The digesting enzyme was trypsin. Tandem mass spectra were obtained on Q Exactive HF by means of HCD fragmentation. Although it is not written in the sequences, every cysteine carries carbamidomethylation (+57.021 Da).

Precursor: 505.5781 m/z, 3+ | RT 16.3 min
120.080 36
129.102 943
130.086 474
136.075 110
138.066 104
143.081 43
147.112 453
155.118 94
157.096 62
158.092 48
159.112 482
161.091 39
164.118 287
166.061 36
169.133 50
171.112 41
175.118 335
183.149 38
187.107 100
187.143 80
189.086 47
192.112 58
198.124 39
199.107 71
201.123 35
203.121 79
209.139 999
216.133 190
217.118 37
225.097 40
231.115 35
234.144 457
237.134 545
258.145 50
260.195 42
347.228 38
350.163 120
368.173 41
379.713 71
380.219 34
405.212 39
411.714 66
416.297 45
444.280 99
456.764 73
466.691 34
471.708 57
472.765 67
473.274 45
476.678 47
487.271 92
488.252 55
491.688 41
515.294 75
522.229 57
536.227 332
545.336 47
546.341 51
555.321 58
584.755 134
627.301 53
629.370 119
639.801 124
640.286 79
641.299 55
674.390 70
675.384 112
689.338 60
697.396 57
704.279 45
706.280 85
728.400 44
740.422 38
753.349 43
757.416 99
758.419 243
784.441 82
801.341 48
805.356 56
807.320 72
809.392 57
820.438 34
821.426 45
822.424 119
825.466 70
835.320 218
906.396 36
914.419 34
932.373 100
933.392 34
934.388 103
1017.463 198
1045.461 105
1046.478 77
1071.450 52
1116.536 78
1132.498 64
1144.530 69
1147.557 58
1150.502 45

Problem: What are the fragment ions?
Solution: y1 +K = 147.112; y2 +S = 234.144; y3 +L = 347.228; y4 +P = 444.280; y10 = 1147.557; y11++ +M = 639.801; y12++ +V = 689.338; b2 +HV = 237.134; b3 +M = 368.173; b8++ = 471.708; b9 +E = 1071.450; b9++ = 536.227; b10++ +P = 584.755; b11++ +L = 641.299; y1-H2O = 129.102; y1-NH3 = 130.086; y2-H2O = 216.133; y2-NH3 = 217.118; b3-H2O = 350.163; b10-H2O = 1150.502; a2 = 209.139

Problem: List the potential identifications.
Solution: HVMTSDRDEPLSK
Assignment confidence: secure, 99%
Next best: none

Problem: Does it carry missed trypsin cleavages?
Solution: Yes, 1; the enzyme did not cut after R7.

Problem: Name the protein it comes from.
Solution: Protein angel homolog 2 (Angel2, Q8K1C0), residues 111 to 123.

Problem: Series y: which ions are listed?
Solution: y1, y2, y3, y4, y10, y11 and y12.

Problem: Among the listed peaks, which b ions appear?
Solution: b2, b3, b8, b9, b10 and b11.